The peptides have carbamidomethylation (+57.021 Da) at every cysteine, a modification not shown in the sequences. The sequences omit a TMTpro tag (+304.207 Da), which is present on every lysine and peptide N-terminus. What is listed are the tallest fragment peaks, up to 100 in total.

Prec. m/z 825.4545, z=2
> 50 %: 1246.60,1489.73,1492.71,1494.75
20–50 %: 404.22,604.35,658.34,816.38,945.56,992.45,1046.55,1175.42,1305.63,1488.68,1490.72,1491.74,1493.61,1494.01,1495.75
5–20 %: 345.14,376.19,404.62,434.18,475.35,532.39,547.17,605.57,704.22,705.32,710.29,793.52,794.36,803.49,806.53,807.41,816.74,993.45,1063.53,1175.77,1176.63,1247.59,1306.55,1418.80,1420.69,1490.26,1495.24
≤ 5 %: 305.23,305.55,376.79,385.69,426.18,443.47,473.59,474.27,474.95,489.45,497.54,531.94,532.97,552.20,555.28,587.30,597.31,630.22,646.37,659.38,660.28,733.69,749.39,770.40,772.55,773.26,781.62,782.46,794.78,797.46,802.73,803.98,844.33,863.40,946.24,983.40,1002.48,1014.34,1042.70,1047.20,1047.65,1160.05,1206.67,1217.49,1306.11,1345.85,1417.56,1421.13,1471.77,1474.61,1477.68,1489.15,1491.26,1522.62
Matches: {"VAETTGEALEIGR": "secure, 99%"}
Modified residues: only the fixed ones
Intensity explained: 44%
Precursor neutral mass: 1648.894 Da
Residues whose order the peaks leave open: G12-R13
Fragment matches:
345.14: y3
376.19: a1
404.22: b1
474.27: y4
475.35: b2
587.30: y5
604.35: b3
658.34: y6
659.38: y6 isotope
705.32: b4
770.40: y7-NH3
806.53: b5
816.38: parent-H2O²⁺
844.33: y8
863.40: b6
945.56: y9
992.45: b7
993.45: b7 isotope
1046.55: y10
1063.53: b8
1175.42: y11
1176.63: b9
1246.60: y12
1247.59: y12 isotope
1305.63: b10
1418.80: b11

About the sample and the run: Material from Streptomyces formicae was analysed. The sample: material: whole-cell biomass; medium: SFM agar; time: 5 days growth. Protease: trypsin. Data were collected with CID fragmentation on Orbitrap Eclipse. The fragment scans are low resolution (about ±0.5 m/z).